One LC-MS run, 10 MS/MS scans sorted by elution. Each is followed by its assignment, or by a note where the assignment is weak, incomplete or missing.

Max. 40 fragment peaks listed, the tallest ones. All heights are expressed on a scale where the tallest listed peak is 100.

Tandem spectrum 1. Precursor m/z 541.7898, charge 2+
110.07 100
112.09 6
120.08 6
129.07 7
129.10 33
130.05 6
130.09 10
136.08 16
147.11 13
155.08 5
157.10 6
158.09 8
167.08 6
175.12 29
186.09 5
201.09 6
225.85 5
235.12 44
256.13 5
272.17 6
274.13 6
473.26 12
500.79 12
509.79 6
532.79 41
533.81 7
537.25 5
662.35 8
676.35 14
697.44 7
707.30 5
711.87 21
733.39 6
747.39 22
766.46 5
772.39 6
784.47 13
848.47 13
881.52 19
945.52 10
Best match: HPSAALM(+15.99)ALR (prob. 40%)
Peak assignments:
  110.07 imm H
  235.12 b2
  532.79 precursor-H2O++
  175.12 y1
  881.52 y9-CH4SO
  784.47 y8-CH4SO
  848.47 y8
  473.26 y9++
  945.52 y9
  158.09 y1-NH3
  697.44 y7-CH4SO
  509.79 precursor-CH4SO++
  112.09 imm R-NH3
  256.13 PSA internal

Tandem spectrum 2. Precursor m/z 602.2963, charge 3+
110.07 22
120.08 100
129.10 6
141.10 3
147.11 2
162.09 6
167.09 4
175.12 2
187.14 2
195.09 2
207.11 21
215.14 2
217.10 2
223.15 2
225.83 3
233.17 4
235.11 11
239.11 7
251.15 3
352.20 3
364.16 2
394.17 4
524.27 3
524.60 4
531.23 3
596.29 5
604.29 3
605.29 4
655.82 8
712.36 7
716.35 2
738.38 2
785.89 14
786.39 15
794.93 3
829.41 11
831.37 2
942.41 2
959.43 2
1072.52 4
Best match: FSFITHLQDK(+57.02)HC(+57.02)SK (prob. 70%)
Peak assignments:
  120.08 imm F
  110.07 imm H
  207.11 a2
  786.39 y12++ isotope
  785.89 y12++
  235.11 b2
  829.41 y13++
  655.82 y10++
  239.11 TH internal
  712.36 y11++
  129.10 y1-H2O
  596.29 precursor-H2O+++
  605.29 y9++
  394.17 y3
  1072.52 y8
  352.20 ITH internal
  531.23 y4
  251.15 HL internal
  716.35 y5
  364.16 b3-H2O
  223.15 HL-CO internal
  147.11 y1
  215.14 IT internal
  187.14 IT-CO internal
  959.43 y7
  831.37 y6
  942.41 y7-NH3
  217.10 b2-H2O

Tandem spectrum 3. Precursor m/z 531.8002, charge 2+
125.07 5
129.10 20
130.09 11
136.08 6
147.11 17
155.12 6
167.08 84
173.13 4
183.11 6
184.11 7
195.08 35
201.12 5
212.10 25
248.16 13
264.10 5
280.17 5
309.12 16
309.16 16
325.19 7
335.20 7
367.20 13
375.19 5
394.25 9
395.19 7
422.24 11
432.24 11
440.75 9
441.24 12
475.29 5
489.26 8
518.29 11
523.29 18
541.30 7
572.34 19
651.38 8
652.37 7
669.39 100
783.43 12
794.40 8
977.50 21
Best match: LS(-18.01)PNPPNLTK (prob. 85%)
Peak assignments:
  669.39 y6
  167.08 S(-18.01)P internal
  212.10 PN internal
  129.10 y1-H2O
  572.34 y5
  523.29 precursor-NH3++
  147.11 y1
  309.16 PNP internal
  248.16 y2
  783.43 y7
  130.09 y1-NH3
  432.24 y8-NH3++
  422.24 PPNL internal
  440.75 y8++
  651.38 y6-H2O
  335.20 y6++
  325.19 PNL internal
  184.11 PN-CO internal
  155.12 a2
  183.11 b2
  280.17 b3
  475.29 y4

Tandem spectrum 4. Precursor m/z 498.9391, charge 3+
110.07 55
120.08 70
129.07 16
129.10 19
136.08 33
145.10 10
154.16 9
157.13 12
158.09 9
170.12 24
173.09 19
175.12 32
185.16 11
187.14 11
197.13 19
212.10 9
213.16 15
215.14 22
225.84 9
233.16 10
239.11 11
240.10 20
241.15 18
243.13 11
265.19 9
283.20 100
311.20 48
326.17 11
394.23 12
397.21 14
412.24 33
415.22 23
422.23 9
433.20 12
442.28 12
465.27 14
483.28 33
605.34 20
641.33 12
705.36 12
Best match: LTQ(-17.03)VLNTHYVAPR (prob. 40%); or LTQVLN(-17.03)THYVAPR (prob. 30%)
The doubt is over which residue is modified.
Peak assignments for the first candidate:
  110.07 imm H
  136.08 imm Y
  175.12 y1
  215.14 b2
  605.34 y5
  197.13 b2-H2O
  442.28 y4
  326.17 b3
  187.14 a2
  158.09 y1-NH3
  422.23 y7++

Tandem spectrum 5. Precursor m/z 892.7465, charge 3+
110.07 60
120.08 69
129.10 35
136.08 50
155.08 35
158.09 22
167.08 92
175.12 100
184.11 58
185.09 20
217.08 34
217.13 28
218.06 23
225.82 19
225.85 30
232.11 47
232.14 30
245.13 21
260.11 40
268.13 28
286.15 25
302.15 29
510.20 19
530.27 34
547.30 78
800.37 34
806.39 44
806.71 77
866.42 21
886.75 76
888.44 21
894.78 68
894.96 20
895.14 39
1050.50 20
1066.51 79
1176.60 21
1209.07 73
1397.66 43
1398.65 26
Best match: QMPSTPGFVGYNPYSHLAYNNYR (prob. 85%)
Peak assignments:
  175.12 y1
  167.08 PS-H2O internal
  1066.51 y18++
  886.75 precursor-H2O+++
  1209.07 y21++
  120.08 imm F
  110.07 imm H
  136.08 imm Y
  232.11 a2
  1397.66 y11
  260.11 b2
  155.08 PG internal
  800.37 y6
  302.15 PGF internal
  158.09 y1-NH3
  185.09 PS internal
  1050.50 y8

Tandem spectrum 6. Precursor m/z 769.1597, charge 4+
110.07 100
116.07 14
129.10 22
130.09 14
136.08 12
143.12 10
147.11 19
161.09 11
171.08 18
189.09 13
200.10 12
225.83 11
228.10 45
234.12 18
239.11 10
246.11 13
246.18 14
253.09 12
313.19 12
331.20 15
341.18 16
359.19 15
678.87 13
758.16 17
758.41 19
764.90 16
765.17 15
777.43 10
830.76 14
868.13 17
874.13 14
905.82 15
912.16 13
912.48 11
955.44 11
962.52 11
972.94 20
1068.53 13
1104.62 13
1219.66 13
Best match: STGLILD(-18.01)SGATHTTAIPVHDGYVLQQGIVK (prob. 10%); or STGLILDSGAT(-18.01)HTTAIPVHDGYVLQQGIVK (prob. 5%); or STGLILDSGATHT(-18.01)TAIPVHDGYVLQQGIVK (prob. 5%); or STGLILDSGATHTT(-18.01)AIPVHDGYVLQQGIVK (prob. 5%)
The doubt is over which residue is modified.
Peak assignments for the first candidate:
  110.07 imm H
  228.10 b3-H2O
  129.10 y1-H2O
  147.11 y1
  171.08 b2-H2O
  868.13 y25+++
  341.18 b4-H2O
  764.90 precursor-NH3++++
  331.20 a4
  359.19 b4
  905.82 y26+++
  130.09 y1-NH3
  246.18 y2
  678.87 y12++
  1219.66 y11
  246.11 b3
  189.09 b2
  253.09 HD internal
  136.08 imm Y
  161.09 a2
  962.52 y28+++
  239.11 TH internal

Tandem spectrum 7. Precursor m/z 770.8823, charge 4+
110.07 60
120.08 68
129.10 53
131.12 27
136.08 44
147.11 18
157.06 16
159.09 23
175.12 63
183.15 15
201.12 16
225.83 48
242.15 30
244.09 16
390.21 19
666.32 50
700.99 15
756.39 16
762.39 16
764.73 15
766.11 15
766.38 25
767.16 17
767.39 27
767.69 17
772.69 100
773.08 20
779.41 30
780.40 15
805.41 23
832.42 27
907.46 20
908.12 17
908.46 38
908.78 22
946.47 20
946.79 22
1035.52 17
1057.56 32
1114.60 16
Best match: LQDPHEREFVIC(+57.02)DKYLQQIFESQR picked at isotope +2 (prob. 90%)
Peak assignments:
  120.08 imm F
  175.12 y1
  110.07 imm H
  666.32 y5
  136.08 imm Y
  908.46 y7 isotope
  779.41 y6
  242.15 b2
  907.46 y7
  390.21 y3
  1035.52 y8
  908.12 y21+++
  244.09 QD internal
  762.39 y6-NH3

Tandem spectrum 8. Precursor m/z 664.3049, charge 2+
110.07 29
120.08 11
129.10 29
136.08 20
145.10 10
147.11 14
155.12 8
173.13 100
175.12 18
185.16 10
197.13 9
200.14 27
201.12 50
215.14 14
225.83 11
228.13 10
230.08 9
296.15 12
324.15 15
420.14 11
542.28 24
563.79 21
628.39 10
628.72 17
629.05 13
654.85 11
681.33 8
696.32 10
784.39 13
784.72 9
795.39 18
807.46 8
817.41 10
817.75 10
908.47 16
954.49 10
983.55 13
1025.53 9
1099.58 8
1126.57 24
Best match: HWPFQVINDGD (prob. 75%)
Peak assignments:
  110.07 imm H
  795.39 b6
  908.47 b7
  324.15 b2
  296.15 a2
  120.08 imm F
  420.14 y4
  696.32 b5

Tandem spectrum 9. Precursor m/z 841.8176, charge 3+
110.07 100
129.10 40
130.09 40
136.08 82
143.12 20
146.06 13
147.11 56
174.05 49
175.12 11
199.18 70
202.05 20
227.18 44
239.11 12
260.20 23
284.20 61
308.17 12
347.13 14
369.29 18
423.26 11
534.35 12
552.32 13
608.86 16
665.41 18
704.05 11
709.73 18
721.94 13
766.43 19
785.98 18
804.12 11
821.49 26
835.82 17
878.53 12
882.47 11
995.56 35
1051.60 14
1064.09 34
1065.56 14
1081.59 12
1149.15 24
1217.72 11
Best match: LLGIHTQTRPVIIQALW(+31.99)QYIK (prob. 85%)
Peak assignments:
  110.07 imm H
  136.08 imm Y
  199.18 a2
  284.20 b3
  147.11 y1
  227.18 b2
  129.10 y1-H2O
  130.09 y1-NH3
  995.56 y16++
  1064.09 y17++
  821.49 b15++
  1149.15 y19++
  260.20 y2
  766.43 y19+++
  665.41 b12++
  785.98 b14++
  835.82 precursor-H2O+++
  608.86 b11++
  347.13 W(+31.99)Q internal
  721.94 b13++
  239.11 HT internal
  534.35 b5
  308.17 GIH internal
  804.12 y20+++
  423.26 y3
  882.47 y6

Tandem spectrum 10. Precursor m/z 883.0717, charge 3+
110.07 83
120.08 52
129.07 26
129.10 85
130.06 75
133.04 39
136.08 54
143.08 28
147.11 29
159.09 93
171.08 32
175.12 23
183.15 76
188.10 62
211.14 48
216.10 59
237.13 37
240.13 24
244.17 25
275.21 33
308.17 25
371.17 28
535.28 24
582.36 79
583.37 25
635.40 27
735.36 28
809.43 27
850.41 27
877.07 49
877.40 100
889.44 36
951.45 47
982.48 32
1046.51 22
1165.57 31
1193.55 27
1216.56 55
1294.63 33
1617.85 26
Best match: NTGDAD(-18.01)QWC(+57.02)PLLETLTDAEMEKK (prob. 45%); or NTGD(-18.01)ADQWC(+57.02)PLLETLTDAEMEKK (prob. 45%)
The doubt is over which residue is modified.
Peak assignments for the first candidate:
  877.40 precursor-NH3+++
  159.09 imm W
  129.10 y1-H2O
  183.15 PL-CO internal
  188.10 a2
  216.10 b2
  1216.56 y21++
  877.07 precursor-H2O+++
  211.14 PL internal
  951.45 y8
  133.04 imm C(cam)
  889.44 y15++
  275.21 y2
  1294.63 y11
  982.48 y16++
  1165.57 y10
  147.11 y1
  371.17 C(+57.02)PL internal
  850.41 y7
  809.43 y14++
  1617.85 y14
  1046.51 y17++

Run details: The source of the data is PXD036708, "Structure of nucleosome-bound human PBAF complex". Taxon: Homo sapiens. Sample conditions: strain: Expi293F; material: purified recombinant PBAF complex bound to acetylated nucleosome; treatment: DSS cross-linking with ADP-BeF3. The protease here was trypsin. Fragmentation by HCD; spectra measured on Q Exactive.